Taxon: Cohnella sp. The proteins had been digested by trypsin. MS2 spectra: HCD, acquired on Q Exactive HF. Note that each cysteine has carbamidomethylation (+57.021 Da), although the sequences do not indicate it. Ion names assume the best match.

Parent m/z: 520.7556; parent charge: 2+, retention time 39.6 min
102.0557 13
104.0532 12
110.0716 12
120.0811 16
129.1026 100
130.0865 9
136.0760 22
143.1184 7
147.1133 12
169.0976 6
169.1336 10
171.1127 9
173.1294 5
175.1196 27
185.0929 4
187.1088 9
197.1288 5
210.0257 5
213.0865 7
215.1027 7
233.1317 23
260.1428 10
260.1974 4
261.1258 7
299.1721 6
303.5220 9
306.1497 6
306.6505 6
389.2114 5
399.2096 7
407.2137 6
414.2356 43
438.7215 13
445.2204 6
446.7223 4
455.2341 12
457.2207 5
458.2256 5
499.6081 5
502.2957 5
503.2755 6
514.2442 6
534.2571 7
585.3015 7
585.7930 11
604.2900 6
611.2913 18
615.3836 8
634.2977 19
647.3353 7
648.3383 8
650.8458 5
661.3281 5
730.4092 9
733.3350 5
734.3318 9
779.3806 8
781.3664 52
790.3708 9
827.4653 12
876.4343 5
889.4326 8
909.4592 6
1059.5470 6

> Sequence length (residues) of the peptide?
Residues: 8.

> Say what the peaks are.
175.1196	y1+ +R
634.2977	y5+
781.3664	y6+ +F
909.4592	y7+ +K
455.2341	y7++
260.1428	b2+ +MK
407.2137	b3+ +F
446.7223	y7-NH3++
104.0532	imm. M
120.0811	imm. F

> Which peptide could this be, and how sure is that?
{"MKFDALCR": "95%"}
Likely also present: VDPDLINAGK/2 at m/z 521.28, with y1+ 147.1133, b2+ 215.1027, y4+ 389.2114, y5+ 502.2957, y6+ 615.3836, y7+ 730.4092, y8+ 827.4653